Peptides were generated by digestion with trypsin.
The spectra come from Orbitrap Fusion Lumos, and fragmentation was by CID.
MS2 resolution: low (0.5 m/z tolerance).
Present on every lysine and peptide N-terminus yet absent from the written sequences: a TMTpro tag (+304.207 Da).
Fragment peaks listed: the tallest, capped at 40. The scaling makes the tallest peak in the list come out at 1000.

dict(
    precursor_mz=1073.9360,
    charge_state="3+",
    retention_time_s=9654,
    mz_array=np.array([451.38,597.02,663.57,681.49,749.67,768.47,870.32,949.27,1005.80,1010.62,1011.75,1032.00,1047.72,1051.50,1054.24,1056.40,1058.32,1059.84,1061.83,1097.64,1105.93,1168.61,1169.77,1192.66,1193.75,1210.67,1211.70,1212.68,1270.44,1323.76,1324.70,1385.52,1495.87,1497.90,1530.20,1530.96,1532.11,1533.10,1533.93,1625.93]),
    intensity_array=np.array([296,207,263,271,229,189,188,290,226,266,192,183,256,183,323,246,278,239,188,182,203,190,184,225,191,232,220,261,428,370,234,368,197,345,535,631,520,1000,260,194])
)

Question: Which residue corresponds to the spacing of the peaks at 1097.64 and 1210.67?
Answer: The gap equals 113.03 and corresponds to leucine or isoleucine (L/I), which has a residue mass of 113.08.

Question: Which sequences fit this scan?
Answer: NFDSLESLISAIQGDIEEAKK
Confidence: confident
Next best: -

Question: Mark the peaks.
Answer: 451.38 [y_1], 663.57 [y_6^2], 681.49 [b_3], 749.67 [y_8^2], 768.47 [b_4], 870.32 [y_10^2], 949.27 [y_12^2], 1005.80 [y_13^2], 1010.62 [b_6], 1011.75 [b_6 13C], 1097.64 [b_7], 1105.93 [y_15^2], 1192.66 [b_8-H2O], 1193.75 [b_8-H2O 13C], 1210.67 [b_8], 1211.70 [b_8 13C], 1212.68 [y_5], 1270.44 [y_18^2], 1323.76 [b_9], 1324.70 [b_9 13C], 1385.52 [b_20^2], 1497.90 [y_8], 1625.93 [y_9]